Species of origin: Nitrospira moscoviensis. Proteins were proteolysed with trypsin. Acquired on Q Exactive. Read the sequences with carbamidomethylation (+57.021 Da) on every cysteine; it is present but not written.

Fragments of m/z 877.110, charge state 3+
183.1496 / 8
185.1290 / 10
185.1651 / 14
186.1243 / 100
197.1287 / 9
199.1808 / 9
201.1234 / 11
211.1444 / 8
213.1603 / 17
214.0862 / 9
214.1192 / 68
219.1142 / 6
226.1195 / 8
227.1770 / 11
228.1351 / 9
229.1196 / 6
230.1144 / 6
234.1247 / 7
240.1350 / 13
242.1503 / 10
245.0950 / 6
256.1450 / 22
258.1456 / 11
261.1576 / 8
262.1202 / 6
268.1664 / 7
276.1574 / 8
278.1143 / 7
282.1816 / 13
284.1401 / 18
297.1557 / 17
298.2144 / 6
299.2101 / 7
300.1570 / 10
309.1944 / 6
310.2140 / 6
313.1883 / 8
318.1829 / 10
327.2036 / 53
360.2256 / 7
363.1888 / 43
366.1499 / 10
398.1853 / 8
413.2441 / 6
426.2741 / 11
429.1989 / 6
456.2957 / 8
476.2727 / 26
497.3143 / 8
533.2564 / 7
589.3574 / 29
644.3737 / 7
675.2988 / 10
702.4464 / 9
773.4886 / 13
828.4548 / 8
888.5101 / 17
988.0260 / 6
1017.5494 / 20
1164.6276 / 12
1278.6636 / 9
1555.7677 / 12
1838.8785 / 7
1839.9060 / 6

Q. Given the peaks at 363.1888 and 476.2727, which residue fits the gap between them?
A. The step is 113.0839; leucine or isoleucine (L/I) has residue mass 113.0841 and matches it.

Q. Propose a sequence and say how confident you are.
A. NVLVAFM[+15.9949]PWGGYNFEDAILLSEK, confident

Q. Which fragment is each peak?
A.
- int(AI), 185.1290
- int(VL-CO), 185.1651
- a2, 186.1243
- int(IL-CO), 199.1808
- int(LS), 201.1234
- int(VL), 213.1603
- b2, 214.1192
- int(AF), 219.1142
- int(IL), 227.1770
- int(NF-CO), 234.1247
- int(M[+15.9949]P), 245.0950
- int(PW-CO), 256.1450
- y2-H2O, 258.1456
- int(NF), 262.1202
- y2, 276.1574
- int(YN), 278.1143
- int(PW), 284.1401
- int(AIL), 298.2144
- a3, 299.2101
- int(DAI), 300.1570
- b3-H2O, 309.1944
- int(VAF), 318.1829
- b3, 327.2036
- y3, 363.1888
- int(AFM[+15.9949]), 366.1499
- int(PWGG), 398.1853
- int(DAIL), 413.2441
- b4, 426.2741
- int(EDAI), 429.1989
- y4, 476.2727
- b5, 497.3143
- y5, 589.3574
- b6, 644.3737
- y6, 702.4464
- y7, 773.4886
- y8, 888.5101
- y9, 1017.5494
- y10, 1164.6276
- y11, 1278.6636
- y14, 1555.7677
- y16, 1838.8785

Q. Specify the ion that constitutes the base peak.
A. m/z 186.1243: a2, the first 2 residues (NV), charge 1+, minus CO.

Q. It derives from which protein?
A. DNA-directed RNA polymerase subunit beta (rpoB, A0A0K2GAJ6), residues 807 to 829.